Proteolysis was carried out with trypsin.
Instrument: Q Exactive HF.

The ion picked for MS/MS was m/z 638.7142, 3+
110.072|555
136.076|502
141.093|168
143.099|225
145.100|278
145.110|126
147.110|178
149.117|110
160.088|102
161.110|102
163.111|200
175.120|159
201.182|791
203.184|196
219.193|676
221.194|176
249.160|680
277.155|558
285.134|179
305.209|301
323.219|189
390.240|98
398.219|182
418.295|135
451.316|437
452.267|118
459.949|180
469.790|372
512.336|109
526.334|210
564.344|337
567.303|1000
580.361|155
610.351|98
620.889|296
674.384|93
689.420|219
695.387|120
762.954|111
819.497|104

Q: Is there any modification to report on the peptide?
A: Yes, modified as follows: an iTRAQ 8-plex tag on K7 and an iTRAQ 8-plex tag on K10.

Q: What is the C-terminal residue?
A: K, lysine.

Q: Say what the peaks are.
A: 451.316 (y1+ +K[+304.2054]); 580.361 (y2+ +E); 695.387 (y3+ +D); 564.344 (y4++ +K[+304.2054]); 620.889 (y5++ +I); 689.420 (y6++ +H); 762.954 (y7++ +F); 819.497 (y8++ +I); 277.155 (b2+ +YI); 390.240 (b3+ +I); 249.160 (a2+); 398.219 (int(IFH)); 110.072 (H immonium); 136.076 (Y immonium)

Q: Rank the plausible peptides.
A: YIIFHIK[+304.2054]DEK[+304.2054] - confident